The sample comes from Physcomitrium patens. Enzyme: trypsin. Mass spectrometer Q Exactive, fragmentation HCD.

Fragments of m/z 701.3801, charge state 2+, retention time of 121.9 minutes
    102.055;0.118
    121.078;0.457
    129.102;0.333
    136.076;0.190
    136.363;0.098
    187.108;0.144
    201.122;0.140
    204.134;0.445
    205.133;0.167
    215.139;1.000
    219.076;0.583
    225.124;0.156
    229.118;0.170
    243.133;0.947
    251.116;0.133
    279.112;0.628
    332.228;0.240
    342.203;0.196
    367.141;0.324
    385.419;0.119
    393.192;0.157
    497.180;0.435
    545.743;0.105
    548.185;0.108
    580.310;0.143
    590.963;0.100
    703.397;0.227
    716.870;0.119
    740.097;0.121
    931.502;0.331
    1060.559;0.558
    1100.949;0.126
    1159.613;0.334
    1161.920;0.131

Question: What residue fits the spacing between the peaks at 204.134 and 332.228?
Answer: The spacing comes out at 128.094. That corresponds to lysine (K), residue mass 128.095.

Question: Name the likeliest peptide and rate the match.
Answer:
- ELVEDIEELKGK (99%)

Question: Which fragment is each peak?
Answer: a2 (215.139) | b2 (243.133) | y9 (1060.559) | y2 (204.134) | y10 (1159.613) | y1-H2O (129.102) | y8 (931.502) | y3 (332.228) | y6 (703.397) | b3 (342.203) | internal VE (229.118) | b2-H2O (225.124) | y2-NH3 (187.108) | y10^2+ (580.310) | internal VE-CO (201.122) | a1 (102.055)

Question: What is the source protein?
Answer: Cyanobacterial aminoacyl-tRNA synthetase CAAD domain-containing protein (LOC112276194, A0A2K1IK59), residues 152 to 163.